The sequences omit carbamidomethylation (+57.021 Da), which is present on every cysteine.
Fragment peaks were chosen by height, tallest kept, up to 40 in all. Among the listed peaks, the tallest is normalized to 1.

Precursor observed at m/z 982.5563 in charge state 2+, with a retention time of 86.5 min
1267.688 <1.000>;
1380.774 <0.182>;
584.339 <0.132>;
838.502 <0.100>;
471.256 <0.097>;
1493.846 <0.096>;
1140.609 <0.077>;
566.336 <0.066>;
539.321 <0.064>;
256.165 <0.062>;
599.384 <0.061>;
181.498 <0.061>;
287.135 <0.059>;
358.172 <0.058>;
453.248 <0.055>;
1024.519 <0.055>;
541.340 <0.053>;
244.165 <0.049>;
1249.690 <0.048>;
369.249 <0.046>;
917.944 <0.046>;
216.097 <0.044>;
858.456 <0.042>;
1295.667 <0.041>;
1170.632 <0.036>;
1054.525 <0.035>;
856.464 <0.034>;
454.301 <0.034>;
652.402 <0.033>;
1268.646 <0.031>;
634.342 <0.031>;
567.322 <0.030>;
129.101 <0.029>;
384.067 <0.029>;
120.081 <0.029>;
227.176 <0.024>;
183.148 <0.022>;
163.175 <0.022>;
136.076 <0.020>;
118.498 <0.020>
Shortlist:
* SQAALLLPSASSPSLSPLPK (99%)
PTMs: none | Elemental formula: C88H150N22O28 | Theoretical neutral mass: 1963.0990 Da | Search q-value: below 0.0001 | Taxon: Toxoplasma gondii | Neutral mass: 1963.098 Da
Identified fragments: 129.10 is y1-H2O, 216.10 is b2, 227.18 is int. LL, 244.17 is y2, 256.17 is int. AAL, 287.14 is b3, 358.17 is b4, 369.25 is int. AALL, 453.25 is b5-H2O, 454.30 is y4, 471.26 is b5, 541.34 is y5, 584.34 is b6, 634.34 is y13++, 838.50 is y8, 1170.63 is y12, 1267.69 is y13, 1380.77 is y14, 1493.85 is y15

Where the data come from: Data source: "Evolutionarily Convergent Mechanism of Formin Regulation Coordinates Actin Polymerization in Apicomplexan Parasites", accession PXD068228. Sample: Toxoplasma gondii ME49. Sample conditions: strain: ME49; extract: in-gel tryptic digest. Digestion: trypsin. These spectra were measured on Orbitrap Eclipse.